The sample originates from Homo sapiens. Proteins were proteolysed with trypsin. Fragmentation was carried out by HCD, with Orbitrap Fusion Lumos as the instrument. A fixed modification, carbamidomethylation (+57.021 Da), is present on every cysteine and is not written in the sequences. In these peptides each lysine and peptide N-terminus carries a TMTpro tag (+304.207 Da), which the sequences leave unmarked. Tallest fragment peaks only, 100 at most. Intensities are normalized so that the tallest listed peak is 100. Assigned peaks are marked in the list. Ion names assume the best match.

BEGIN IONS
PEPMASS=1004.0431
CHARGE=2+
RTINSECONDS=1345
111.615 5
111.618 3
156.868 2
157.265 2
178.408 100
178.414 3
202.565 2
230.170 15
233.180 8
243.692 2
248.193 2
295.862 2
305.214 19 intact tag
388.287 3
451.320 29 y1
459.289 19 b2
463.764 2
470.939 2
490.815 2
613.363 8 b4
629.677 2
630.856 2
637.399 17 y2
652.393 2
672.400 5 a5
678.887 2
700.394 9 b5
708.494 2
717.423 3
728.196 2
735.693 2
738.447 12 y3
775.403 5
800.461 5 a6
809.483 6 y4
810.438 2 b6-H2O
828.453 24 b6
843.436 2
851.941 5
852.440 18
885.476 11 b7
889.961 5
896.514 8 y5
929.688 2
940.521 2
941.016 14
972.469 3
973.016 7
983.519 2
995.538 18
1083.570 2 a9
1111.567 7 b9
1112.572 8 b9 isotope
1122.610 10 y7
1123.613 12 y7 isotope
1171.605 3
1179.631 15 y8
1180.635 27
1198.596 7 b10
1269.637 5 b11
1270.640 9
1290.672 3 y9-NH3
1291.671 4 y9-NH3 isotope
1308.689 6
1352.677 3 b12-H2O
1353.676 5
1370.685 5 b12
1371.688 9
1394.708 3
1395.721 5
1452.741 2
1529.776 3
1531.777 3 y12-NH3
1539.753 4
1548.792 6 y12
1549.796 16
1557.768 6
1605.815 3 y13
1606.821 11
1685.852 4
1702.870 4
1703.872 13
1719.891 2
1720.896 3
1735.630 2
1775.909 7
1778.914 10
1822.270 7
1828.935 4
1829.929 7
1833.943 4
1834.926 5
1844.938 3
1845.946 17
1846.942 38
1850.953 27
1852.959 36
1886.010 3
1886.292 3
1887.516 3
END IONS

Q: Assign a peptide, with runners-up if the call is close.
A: PGPGSQGPESATWK 99%

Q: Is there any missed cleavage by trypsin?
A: No missed cleavages.

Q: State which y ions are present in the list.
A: y1, y2, y3, y4, y5, y7, y8, y12 and y13.

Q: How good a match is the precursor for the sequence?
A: Calc. m/z 1004.0432, error -0.1 ppm.

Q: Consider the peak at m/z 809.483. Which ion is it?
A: The signal at m/z 809.483 is annotated y4: the last 4 residues (ATWK), charge 1+.